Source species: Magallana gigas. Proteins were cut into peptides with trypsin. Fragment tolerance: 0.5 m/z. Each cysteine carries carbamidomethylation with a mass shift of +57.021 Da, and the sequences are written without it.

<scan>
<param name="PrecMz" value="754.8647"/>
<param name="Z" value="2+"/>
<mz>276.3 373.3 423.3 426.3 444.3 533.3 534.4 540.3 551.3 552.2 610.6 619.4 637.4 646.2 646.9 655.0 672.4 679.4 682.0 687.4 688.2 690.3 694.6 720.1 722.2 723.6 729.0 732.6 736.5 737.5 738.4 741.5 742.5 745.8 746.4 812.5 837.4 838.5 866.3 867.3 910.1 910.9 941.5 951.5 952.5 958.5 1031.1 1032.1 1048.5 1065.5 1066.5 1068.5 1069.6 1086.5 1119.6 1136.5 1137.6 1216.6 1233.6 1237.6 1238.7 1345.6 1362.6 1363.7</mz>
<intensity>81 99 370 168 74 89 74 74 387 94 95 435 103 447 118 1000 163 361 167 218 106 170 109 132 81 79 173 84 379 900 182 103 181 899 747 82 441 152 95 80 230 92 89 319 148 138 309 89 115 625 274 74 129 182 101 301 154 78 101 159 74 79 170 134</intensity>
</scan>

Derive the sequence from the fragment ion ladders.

Taking the precursor at m/z 754.8647 with its charge of 2+, we get a neutral mass of 1507.715 Da.

For the y series, read from the C-terminus and start from water plus a proton (19.018):
y2 276.3: +257.3 = tentatively A + W, or C(+57.02) + P, or E + K/Q, or R + T, order unknown
y3 423.3: +147.0 = F
y4 551.3: +128.0 = K/Q
y5 679.4: +128.1 = K/Q
y7 837.4: +158.0 = tentatively A + S, or G + T, order unknown
y8 951.5: +114.1 = N
y9 1065.5: +114.0 = N
y10 1136.5: +71.0 = A
y11 1237.6: +101.1 = T
Step from the final y ion to the whole peptide (MH+): 271.1 = tentatively D + R, order unknown

In the b series, reading runs from the N-terminus and begins at a proton (1.007):
b? 373.3: +372.3 = maybe W + W
b? 444.3: +71.0 = A
b? 672.4: +228.1 = tentatively D + L/I, or E + V, or M + P, or N + N, order unknown
b? 958.5: +286.1 = unidentified residues
b? 1086.5: +128.0 = K/Q
b? 1233.6: +147.1 = F
b? 1362.6: +129.0 = E
Final b -> MH+ less water: 128.1 = K/Q

That gives {271.1}TANN{158.0}(K/Q)(K/Q)FE(K/Q); these steps do not settle the rest.

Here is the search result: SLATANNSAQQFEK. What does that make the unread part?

SLA accounts for the 271.1 gap (calc. 271.153).
SA accounts for the 158.0 gap (calc. 158.069).
The peptide's calculated mass is 1507.727 Da.

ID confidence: very likely, 90%
Fragment ions:
m/z 276.3: y2+
m/z 373.3: b4+
m/z 423.3: y3+
m/z 426.3: b5-H2O+
m/z 444.3: b5+
m/z 533.3: y4-H2O+ or y9++
m/z 540.3: b6-H2O+
m/z 551.3: y4+
m/z 552.2: y4+ M+1
m/z 619.4: y11++
m/z 655.0: y12++
m/z 672.4: b7+
m/z 679.4: y5+
m/z 741.5: b8-H2O+
m/z 745.8: prec-H2O++
m/z 812.5: b9-H2O+
m/z 837.4: y7+
m/z 838.5: y7+ M+1
m/z 941.5: b10-NH3+
m/z 951.5: y8+
m/z 952.5: y8+ M+1
m/z 958.5: b10+
m/z 1048.5: y9-NH3+
m/z 1065.5: y9+
m/z 1066.5: y9+ M+1
m/z 1068.5: b11-H2O+
m/z 1069.6: b11-NH3+
m/z 1086.5: b11+
m/z 1136.5: y10+
m/z 1137.6: y10+ M+1
m/z 1216.6: b12-NH3+
m/z 1233.6: b12+
m/z 1237.6: y11+
m/z 1238.7: y11+ M+1
m/z 1345.6: b13-NH3+
m/z 1362.6: b13+
m/z 1363.7: b13+ M+1